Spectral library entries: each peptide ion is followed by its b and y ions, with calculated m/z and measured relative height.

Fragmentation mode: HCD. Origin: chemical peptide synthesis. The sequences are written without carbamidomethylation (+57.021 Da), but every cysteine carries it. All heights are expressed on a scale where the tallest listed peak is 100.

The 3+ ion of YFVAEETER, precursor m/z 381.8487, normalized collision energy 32
[175.119,100] "y1+"
[304.162,26] "y2+"
[311.139,57] "b2+"
[405.209,17] "y3+"
[410.207,14] "b3+"
[534.252,12] "y4+"
[663.294,7] "y5+"
[734.332,8] "y6+"

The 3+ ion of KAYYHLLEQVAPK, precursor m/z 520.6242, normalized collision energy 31
[147.113,23] "y1+"
[200.139,3] "b2+"
[244.166,100] "y2+"
[315.203,24] "y3+"
[332.166,40] "b5++"
[363.203,2] "b3+"
[388.708,22] "b6++"
[392.732,2] "y7++"
[414.271,8] "y4+"
[445.250,9] "b7++"
[449.274,4] "y8++"
[509.771,16] "b8++"
[517.803,24] "y9++"
[526.266,13] "b4+"
[542.330,12] "y5+"
[573.801,41] "b9++"
[599.335,13] "y10++"
[623.335,16] "b10++"
[658.854,7] "b11++"
[663.325,46] "b5+"
[671.372,43] "y6+"
[680.867,22] "y11++"
[707.380,3] "b12++"
[716.385,55] "y12++"
[776.409,8] "b6+"
[784.456,53] "y7+"
[889.493,3] "b7+"
[897.540,19] "y8+"
[1018.536,7] "b8+"
[1034.599,4] "y9+"
[1146.594,4] "b9+"
[1197.663,2] "y10+"

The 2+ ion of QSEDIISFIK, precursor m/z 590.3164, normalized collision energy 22
[147.113,21] "y1+"
[216.098,13] "b2+"
[260.197,11] "y2+"
[345.140,3] "b3+"
[360.736,1] "y6++"
[407.265,12] "y3+"
[460.167,3] "b4+"
[482.771,3] "y8++"
[494.297,78] "y4+"
[526.287,1] "y9++"
[573.251,3] "b5+"
[607.381,100] "y5+"
[686.336,2] "b6+"
[720.465,21] "y6+"
[773.368,1] "b7+"
[835.492,23] "y7+"
[920.436,1] "b8+"
[964.535,19] "y8+"
[1033.520,2] "b9+"
[1051.567,9] "y9+"

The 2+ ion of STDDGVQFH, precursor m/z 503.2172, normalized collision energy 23
[156.077,8] "y1+"
[189.087,45] "b2+"
[303.145,9] "y2+"
[304.114,7] "b3+"
[409.177,4] "y7++"
[419.141,9] "b4+"
[431.204,17] "y3+"
[459.701,12] "y8++"
[476.162,2] "b5+"
[530.272,6] "y4+"
[575.231,4] "b6+"
[587.294,25] "y5+"
[702.321,25] "y6+"
[817.348,100] "y7+"
[918.395,3] "y8+"

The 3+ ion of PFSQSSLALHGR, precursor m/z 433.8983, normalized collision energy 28
[175.119,23] "y1+"
[185.103,14] "y3++"
[232.140,24] "y2+"
[241.645,14] "y4++"
[245.128,36] "b2+"
[277.164,23] "y5++"
[333.706,10] "y6++"
[369.199,87] "y3+"
[377.222,32] "y7++"
[420.738,18] "y8++"
[482.283,71] "y4+"
[528.283,90] "y10++"
[553.320,100] "y5+"
[601.817,61] "y11++"
[634.283,17] "b6+"
[666.405,26] "y6+"
[753.437,54] "y7+"
[840.469,59] "y8+"

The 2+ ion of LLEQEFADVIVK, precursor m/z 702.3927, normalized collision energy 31
[147.113,36] "y1+"
[227.175,100] "b2+"
[246.181,27] "y2+"
[356.218,22] "b3+"
[359.265,25] "y3+"
[458.334,21] "y4+"
[484.277,8] "b4+"
[573.361,28] "y5+"
[589.309,8] "y10++"
[613.319,9] "b5+"
[644.398,50] "y6+"
[645.851,5] "y11++"
[791.466,73] "y7+"
[920.509,63] "y8+"
[1048.567,46] "y9+"
[1177.610,68] "y10+"
[1290.694,6] "y11+"

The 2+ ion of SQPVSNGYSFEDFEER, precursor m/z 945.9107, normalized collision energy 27
[175.119,5] "y1+"
[216.098,32] "b2+"
[304.162,6] "y2+"
[313.151,6] "b3+"
[412.219,5] "b4+"
[433.204,4] "y3+"
[499.251,2] "b5+"
[580.273,11] "y4+"
[613.294,1] "b6+"
[670.315,1] "b7+"
[695.299,6] "y5+"
[740.305,2] "y12++"
[789.839,1] "y13++"
[824.342,8] "y6+"
[833.379,2] "b8+"
[838.365,100] "y14++"
[902.395,1] "y15++"
[971.411,9] "y7+"
[1058.443,24] "y8+"
[1221.506,8] "y9+"
[1278.527,15] "y10+"
[1392.570,10] "y11+"
[1479.602,33] "y12+"
[1578.671,4] "y13+"
[1675.724,22] "y14+"